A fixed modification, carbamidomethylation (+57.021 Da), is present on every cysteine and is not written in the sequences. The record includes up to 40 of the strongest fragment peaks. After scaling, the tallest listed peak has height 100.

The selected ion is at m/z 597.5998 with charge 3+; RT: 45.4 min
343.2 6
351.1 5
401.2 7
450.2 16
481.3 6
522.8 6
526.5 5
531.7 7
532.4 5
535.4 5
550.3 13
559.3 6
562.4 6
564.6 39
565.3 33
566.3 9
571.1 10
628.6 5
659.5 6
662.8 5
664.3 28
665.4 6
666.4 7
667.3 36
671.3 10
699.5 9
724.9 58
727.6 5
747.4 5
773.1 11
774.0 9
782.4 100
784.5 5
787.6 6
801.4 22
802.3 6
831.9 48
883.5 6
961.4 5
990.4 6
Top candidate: KVN[Deamidated]DGEWCHVDFQR - confident, 99%
Modified residues: deamidation on N3
Monoisotopic mass: 1789.7842 Da
Bond coverage: 9 of 13
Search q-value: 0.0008
Observed mass: 1789.778 Da
Labelled peaks: 343.2 b3; 401.2 y6^2; 450.2 y3; 481.3 y7^2; 564.6 b9^2; 565.3 y4; 566.3 y4 iso1; 664.3 y5; 665.4 y5 iso1; 667.3 y10^2; 671.3 b11^2; 724.9 y11^2; 782.4 y12^2; 784.5 y6-17; 801.4 y6; 802.3 y6 iso1; 831.9 y13^2; 961.4 y7; 990.4 b8

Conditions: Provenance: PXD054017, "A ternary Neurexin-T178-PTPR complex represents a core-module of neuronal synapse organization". Species listed for the study: Mus musculus and Rattus norvegicus. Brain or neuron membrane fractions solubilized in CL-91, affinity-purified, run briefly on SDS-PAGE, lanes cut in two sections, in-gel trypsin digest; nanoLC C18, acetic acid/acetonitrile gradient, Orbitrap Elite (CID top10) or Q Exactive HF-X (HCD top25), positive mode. Sample conditions: material: brain membrane fraction; treatment: affinity purification with anti-NRX1-3; method: Orbitrap Elite, CID top10. Cleavage enzyme: trypsin. The method of fragmentation was CID. Fragment tolerance: 0.5 m/z.